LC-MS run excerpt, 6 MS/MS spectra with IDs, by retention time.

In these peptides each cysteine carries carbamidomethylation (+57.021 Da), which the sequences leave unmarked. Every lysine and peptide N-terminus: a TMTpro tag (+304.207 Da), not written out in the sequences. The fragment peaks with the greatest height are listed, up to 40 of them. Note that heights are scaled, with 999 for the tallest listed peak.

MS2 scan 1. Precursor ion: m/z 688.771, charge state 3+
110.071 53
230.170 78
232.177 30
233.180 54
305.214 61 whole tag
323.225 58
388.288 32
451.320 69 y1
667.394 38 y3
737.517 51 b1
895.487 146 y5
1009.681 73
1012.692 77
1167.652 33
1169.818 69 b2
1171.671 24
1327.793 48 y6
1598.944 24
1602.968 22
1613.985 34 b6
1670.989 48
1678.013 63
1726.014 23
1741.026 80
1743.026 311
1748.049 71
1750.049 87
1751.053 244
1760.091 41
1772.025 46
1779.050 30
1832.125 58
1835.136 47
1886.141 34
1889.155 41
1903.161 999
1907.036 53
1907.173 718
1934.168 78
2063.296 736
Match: KKPMSEK [90%]
Modifications: only the fixed ones | Observed mass: 2063.291 Da

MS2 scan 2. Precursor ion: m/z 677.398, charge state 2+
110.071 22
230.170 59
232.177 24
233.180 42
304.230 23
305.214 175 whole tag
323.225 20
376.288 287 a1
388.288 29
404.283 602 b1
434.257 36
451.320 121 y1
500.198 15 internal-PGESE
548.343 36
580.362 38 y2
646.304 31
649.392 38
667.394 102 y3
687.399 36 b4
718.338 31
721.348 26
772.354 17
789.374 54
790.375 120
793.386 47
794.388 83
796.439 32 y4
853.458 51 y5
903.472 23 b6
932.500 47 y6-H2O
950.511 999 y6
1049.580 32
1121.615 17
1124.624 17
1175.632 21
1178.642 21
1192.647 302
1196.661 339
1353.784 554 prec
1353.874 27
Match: VPGESEK [99%]
Modifications: only the fixed ones | Observed mass: 1352.781 Da

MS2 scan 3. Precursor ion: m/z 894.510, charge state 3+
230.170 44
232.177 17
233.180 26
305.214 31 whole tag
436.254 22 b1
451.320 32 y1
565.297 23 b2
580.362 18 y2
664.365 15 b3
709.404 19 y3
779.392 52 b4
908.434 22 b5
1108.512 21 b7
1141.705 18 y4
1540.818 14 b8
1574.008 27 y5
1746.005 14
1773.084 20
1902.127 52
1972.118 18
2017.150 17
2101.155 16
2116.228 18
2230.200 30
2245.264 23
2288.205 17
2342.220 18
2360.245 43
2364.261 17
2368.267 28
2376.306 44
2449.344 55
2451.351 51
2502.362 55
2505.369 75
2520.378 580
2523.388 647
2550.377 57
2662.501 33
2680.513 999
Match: MEVDEAEKKEEK [90%]
Modifications: only the fixed ones | Observed mass: 2680.508 Da

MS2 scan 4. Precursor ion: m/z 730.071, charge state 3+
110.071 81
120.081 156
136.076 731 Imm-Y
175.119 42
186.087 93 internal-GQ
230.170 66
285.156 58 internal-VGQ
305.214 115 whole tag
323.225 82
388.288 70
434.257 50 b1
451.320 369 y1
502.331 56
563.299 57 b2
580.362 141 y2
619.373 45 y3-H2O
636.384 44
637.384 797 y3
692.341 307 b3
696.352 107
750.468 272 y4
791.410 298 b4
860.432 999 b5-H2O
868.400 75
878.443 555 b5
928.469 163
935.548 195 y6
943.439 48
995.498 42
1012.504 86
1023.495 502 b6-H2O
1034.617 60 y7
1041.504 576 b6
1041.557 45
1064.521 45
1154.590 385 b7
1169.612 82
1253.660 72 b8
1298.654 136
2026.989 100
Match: EEEVSYLVGQLGEK [99%]
Modifications: only the fixed ones | Observed mass: 2187.191 Da

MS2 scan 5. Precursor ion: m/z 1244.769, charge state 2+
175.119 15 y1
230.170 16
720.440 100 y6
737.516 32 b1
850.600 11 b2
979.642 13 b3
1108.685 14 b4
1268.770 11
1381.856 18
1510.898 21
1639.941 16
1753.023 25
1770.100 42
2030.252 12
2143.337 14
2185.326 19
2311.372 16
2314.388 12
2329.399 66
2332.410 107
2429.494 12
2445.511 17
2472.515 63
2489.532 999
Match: KIEEIKDFLLTAR [90%]
Modifications: only the fixed ones | Observed mass: 2487.523 Da

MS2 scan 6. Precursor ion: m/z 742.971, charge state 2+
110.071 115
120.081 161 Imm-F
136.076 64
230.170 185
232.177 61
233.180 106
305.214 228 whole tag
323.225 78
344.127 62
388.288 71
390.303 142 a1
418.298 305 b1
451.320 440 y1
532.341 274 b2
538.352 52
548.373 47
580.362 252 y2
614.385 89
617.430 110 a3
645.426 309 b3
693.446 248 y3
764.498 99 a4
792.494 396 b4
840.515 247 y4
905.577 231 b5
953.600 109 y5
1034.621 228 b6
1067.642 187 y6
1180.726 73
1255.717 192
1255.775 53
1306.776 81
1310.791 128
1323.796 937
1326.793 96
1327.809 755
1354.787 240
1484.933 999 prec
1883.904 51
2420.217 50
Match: LNLFLEK [99%]
Modifications: only the fixed ones | Observed mass: 1483.927 Da

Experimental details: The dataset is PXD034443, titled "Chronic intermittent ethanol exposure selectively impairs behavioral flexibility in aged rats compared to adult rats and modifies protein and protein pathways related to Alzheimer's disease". The origin of the sample is Rattus norvegicus. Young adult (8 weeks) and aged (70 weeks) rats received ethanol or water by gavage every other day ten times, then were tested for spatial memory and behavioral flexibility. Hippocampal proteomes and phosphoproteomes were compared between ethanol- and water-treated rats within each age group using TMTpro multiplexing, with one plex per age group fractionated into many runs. Conditions of this sample: material: hippocampus; time: aged (70 weeks old at start); tmt mix: ethanol gavage and water gavage rats; fraction: 21. Proteins were cut into peptides with trypsin. Run on Q Exactive HF.